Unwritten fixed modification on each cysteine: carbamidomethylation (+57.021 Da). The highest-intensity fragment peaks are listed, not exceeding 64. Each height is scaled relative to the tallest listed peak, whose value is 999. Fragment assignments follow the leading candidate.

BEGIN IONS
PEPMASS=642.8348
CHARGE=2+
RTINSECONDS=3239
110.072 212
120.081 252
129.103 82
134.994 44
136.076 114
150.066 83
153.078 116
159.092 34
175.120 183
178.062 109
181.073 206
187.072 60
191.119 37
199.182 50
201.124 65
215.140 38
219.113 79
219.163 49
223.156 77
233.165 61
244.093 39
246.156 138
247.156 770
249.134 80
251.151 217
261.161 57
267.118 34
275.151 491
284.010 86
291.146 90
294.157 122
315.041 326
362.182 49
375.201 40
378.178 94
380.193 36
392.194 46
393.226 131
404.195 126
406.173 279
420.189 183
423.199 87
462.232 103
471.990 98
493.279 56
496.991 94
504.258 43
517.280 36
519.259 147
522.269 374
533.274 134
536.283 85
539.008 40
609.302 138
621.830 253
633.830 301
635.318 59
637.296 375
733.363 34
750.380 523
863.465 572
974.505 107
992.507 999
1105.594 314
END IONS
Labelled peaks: 110.07: Imm-H, 120.08: Imm-F, 175.12: y1, 191.12: internal FA-CO, 219.11: internal FA, 246.16: y2, 275.15: b2-H2O, 393.23: y3, 404.20: b3-H2O, 504.26: y4-H2O, 517.28: b4-H2O, 522.27: y4, 633.83: parent-H2O^2, 637.30: y5, 750.38: y6, 863.47: y7, 974.51: y8-H2O, 992.51: y8, 1105.59: y9
Potential peptides:
#1 (+42.01)-HLELLDEFAR (prob. 99%)
Modified residues: acetylation on the N-terminus
Elemental formula: C58H89N15O18
Calculated mass: 1283.6510 Da
Explained intensity: 51%
Protein: Epithelial sodium channel subunit delta (SCNN1D, P51172)
Species: Homo sapiens

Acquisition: Organism(s): Homo sapiens. Digestion: trypsin. Fragmentation | HCD.